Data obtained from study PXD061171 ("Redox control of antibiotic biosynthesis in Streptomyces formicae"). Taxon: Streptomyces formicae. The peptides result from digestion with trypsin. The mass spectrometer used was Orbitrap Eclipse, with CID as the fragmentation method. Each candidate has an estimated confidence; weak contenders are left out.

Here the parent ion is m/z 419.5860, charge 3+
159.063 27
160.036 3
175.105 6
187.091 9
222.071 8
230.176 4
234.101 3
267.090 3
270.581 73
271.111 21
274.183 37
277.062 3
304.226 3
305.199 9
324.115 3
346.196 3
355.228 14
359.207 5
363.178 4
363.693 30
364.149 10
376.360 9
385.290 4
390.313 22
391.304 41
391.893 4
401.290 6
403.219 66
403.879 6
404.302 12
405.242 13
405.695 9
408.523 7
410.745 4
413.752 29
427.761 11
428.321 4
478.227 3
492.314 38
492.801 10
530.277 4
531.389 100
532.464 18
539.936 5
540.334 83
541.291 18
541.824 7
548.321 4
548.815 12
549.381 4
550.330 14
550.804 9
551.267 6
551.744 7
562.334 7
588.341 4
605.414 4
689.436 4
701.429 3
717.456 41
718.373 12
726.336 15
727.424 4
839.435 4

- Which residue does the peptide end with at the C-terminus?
  R, that is, arginine.

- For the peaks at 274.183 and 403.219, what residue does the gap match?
  It works out to 129.036, which fits glutamate (E) (residue mass 129.043).

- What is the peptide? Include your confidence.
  {"[TMTpro]-LLWHEVR": "99%"}

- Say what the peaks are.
  274.18 [y2] | 363.69 [y5^2] | 390.31 [a1] | 403.22 [y3] | 427.76 [b4^2] | 531.39 [b2] | 541.82 [b6^2] | 689.44 [a3] | 717.46 [b3] | 726.34 [y5] | 839.44 [y6]

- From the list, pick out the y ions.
  y2, y3, y5 and y6.

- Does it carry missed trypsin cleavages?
  There are none.